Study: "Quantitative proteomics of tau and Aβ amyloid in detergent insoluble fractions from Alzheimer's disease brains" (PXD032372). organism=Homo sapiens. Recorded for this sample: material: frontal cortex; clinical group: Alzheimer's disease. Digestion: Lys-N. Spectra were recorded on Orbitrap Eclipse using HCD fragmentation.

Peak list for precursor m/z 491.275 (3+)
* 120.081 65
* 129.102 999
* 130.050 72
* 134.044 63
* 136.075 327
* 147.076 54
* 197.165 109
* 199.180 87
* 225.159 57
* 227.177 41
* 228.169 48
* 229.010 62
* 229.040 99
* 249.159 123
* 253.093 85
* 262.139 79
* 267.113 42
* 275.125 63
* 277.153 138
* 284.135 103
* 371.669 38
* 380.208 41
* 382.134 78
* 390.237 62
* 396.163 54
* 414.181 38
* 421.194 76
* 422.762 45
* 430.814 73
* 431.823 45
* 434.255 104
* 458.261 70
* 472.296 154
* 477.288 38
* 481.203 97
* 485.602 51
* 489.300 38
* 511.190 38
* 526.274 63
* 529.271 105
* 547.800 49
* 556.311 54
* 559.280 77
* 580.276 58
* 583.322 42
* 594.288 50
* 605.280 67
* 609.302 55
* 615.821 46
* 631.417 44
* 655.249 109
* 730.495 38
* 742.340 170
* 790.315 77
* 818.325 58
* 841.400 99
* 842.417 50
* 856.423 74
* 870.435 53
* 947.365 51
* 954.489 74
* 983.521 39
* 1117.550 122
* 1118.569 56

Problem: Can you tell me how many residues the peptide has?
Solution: 12 residues.

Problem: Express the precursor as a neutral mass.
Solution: 1470.803 Da, i.e. (m/z − 1.00728) × 3.

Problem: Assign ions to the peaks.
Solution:
y1 134.04
y2 262.14
y5 605.28
y6 742.34
y6^2 371.67
y7 841.40
y8 954.49
y9 1117.55
y9^2 559.28
y10^2 615.82
b5 631.42
b9^2 556.31
b2-17 225.16
b9-17^2 547.80
parent-17^3 485.60
HDE internal 382.13
IIY internal 390.24
VHDE internal 481.20
imm Y 136.08

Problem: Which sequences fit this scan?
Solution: KIIYIVHDEVKD - 99%

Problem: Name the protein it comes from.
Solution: Proteasome subunit alpha type-3 (PSMA3, P25788), residues 196 to 207.